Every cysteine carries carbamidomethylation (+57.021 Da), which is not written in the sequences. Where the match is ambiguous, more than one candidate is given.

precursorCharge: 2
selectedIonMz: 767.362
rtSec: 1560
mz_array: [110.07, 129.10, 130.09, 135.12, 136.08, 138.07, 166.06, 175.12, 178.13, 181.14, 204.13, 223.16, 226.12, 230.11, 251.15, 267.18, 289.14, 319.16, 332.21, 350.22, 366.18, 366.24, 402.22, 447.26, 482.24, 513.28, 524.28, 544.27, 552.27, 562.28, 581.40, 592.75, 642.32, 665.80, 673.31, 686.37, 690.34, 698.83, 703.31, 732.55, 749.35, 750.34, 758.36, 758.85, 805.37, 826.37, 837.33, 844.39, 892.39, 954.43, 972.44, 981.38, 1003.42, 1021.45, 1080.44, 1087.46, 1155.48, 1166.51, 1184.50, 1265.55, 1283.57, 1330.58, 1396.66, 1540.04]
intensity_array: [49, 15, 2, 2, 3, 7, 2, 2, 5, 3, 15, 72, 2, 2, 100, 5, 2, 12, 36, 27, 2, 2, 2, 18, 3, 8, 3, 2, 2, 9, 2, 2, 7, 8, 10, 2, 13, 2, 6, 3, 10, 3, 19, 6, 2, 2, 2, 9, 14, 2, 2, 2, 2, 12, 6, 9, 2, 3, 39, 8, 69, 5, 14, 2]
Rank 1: HLVYESDQN[Deamidated]KDGK (near certain, 99%)
PTMs: deamidation on N9; Calculated monoisotopic mass: 1532.7107 Da; Bond coverage: 11 of 12; Measured neutral mass: 1532.709 Da
Peak labels:
immonium H: 110.07
y1-H2O: 129.10
y1-NH3: 130.09
immonium Y: 136.08
y2: 204.13
a2: 223.16
b2: 251.15
y3: 319.16
b3-H2O: 332.21
b3: 350.22
y4: 447.26
b4: 513.28
y5-H2O: 544.27
y5: 562.28
y10++: 592.75
b5: 642.32
b11++: 665.80
y6-NH3: 673.31
y6: 690.34
y12++: 698.83
precursor-H2O++: 758.36
precursor-NH3++: 758.85
y7: 805.37
b7-H2O: 826.37
b7: 844.39
y8: 892.39
b8-H2O: 954.43
b8: 972.44
y9-H2O: 1003.42
y9: 1021.45
b9: 1087.46
y10-H2O: 1166.51
y10: 1184.50
y11-H2O: 1265.55
y11: 1283.57
b11: 1330.58
y12: 1396.66

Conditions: The sample material stems from Homo sapiens. Experimental condition: strain: HCA2-hTert; material: primary fibroblasts; genotype: ATG7 knockout; treatment: heavy SILAC labeling (13C6 Arg, 13C6 Lys); time: 2 days of labeling; medium: SILAC MEM with 15% dialyzed FBS; setting: confluent quiescent culture. Digestion of the proteins employed trypsin. Fragmentation type: HCD.